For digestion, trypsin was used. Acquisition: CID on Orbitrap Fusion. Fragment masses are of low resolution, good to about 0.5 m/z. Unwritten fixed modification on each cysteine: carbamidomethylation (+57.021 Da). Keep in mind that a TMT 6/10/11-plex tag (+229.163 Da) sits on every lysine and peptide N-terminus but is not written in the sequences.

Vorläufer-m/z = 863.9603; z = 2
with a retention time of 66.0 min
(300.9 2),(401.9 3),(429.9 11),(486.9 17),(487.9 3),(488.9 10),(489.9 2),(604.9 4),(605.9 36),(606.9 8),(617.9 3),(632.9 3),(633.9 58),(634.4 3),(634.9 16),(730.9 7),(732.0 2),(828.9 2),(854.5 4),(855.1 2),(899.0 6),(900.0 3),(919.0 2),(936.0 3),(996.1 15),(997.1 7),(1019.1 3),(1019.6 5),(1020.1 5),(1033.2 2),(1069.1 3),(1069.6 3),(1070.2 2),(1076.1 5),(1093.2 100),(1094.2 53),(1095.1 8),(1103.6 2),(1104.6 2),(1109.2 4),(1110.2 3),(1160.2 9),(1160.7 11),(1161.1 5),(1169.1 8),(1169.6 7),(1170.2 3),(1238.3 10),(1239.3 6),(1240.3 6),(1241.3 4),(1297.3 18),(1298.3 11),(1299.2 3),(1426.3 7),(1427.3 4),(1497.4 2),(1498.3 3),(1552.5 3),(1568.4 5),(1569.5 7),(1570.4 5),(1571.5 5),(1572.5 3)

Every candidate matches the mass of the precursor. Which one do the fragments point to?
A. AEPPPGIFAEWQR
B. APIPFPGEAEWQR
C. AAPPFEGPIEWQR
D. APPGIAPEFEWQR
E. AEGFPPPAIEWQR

E = AEGFPPPAIEWQR. Per candidate, the matched b and y ions number 10 for A, 8 for B, 12 for C, 7 for D and 18 for E.

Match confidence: 0.99
Ions assigned:
488.9  y3
617.9  y4
899.0  y7
1093.2  y9
1240.3  y10
1297.3  y11
1426.3  y12
300.9  b1
429.9  b2
486.9  b3
633.9  b4
1109.2  b9
1238.3  b10
1552.5  b12
1076.1  y9-NH3
401.9  a2
605.9  a4
996.1  y8 or b8
854.5  parent-H2O^2+
487.9  b3 M+1
489.9  y3 M+1
900.0  y7 M+1
1094.2  y9 M+1
1110.2  b9 M+1
1239.3  b10 M+1
1241.3  y10 M+1
1298.3  y11 M+1
1427.3  y12 M+1